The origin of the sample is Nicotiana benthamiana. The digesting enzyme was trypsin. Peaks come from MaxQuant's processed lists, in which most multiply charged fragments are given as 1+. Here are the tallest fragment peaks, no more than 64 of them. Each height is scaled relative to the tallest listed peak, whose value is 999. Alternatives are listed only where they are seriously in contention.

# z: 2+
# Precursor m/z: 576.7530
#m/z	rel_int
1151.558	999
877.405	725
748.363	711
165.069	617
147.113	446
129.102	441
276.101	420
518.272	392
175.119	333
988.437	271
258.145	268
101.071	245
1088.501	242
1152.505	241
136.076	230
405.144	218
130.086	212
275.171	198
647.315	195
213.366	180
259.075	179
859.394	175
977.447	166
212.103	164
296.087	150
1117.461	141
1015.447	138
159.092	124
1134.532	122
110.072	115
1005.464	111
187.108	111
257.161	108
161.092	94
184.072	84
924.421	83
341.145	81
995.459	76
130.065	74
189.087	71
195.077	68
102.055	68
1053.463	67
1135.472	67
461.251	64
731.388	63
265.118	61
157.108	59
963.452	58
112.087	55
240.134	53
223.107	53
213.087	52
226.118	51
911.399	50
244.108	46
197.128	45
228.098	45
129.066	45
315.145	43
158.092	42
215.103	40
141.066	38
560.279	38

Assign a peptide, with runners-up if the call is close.
M(+15.99)QETEGWQK, 99%

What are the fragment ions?
101.071: imm Q, 102.055: imm E, 129.102: y(1)-H2O, 130.086: y(1)-NH3, 147.113: y(1), 159.092: imm W, 212.103: b(2)-CH4SO, 244.108: internal GW, 257.161: y(2)-H2O, 258.145: y(2)-NH3, 259.075: b(2)-NH3, 275.171: y(2), 276.101: b(2), 315.145: internal WQ, 341.145: b(3)-CH4SO, 405.144: b(3), 461.251: y(3), 518.272: y(4), 647.315: y(5), 748.363: y(6), 859.394: y(7)-H2O, 877.405: y(7), 988.437: y(8)-NH3, 1005.464: y(8), 1152.505: prec

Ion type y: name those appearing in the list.
y1, y2, y3, y4, y5, y6, y7 and y8.

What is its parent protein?
GDSL esterase/lipase At5g62930 (LOC104242386, A0A1U7Y1C8, Nicotiana sylvestris), residues 175 to 183; it is shared, with other genes numbering 2.

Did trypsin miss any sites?
There are none.

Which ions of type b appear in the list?
b2 and b3.